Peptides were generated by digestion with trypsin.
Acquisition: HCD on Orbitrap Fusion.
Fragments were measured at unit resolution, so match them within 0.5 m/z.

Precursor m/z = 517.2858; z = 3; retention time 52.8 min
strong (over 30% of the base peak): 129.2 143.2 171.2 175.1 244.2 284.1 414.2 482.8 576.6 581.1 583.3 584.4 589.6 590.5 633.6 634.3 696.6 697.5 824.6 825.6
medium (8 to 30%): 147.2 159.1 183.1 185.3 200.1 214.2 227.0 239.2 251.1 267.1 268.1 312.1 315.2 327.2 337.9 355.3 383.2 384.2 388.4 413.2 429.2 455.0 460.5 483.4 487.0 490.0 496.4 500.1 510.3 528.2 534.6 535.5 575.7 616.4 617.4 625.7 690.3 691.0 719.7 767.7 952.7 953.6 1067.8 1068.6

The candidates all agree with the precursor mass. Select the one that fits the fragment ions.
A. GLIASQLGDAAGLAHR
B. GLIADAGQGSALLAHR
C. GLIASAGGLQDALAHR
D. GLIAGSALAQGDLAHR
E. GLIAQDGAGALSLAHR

E, peptide GLIAQDGAGALSLAHR.

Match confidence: near certain, 99%
Fragment ions:
| m/z | ion |
|---|---|
| 143.2 | a2 |
| 171.2 | b2 |
| 175.1 | y1 |
| 284.1 | b3 |
| 312.1 | y2 |
| 355.3 | b4 |
| 383.2 | y3 |
| 413.2 | y8 2+ |
| 483.4 | b5 |
| 496.4 | y4 |
| 528.2 | b12 2+ |
| 534.6 | y11 2+ |
| 583.3 | y5 |
| 634.3 | y13 2+ |
| 696.6 | y6 |
| 767.7 | y7 |
| 824.6 | y8 |
| 825.6 | y8 isotope |
| 952.7 | y10 |
| 1067.8 | y11 |